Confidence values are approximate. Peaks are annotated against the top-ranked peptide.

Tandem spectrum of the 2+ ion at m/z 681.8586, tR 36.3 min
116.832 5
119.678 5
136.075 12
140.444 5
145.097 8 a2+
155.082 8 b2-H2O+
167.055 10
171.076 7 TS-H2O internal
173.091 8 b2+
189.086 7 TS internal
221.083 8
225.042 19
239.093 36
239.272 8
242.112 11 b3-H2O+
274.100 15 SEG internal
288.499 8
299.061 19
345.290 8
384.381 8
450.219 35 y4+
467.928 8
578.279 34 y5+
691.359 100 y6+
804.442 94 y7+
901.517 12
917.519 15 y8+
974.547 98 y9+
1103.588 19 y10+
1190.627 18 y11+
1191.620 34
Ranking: {"ATSEGLLLQDTSK": "99%"}
Mods: none; Intensity explained: 70%; Bond coverage: 8 of 12

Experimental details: Origin (species): Homo sapiens. These are HCD spectra.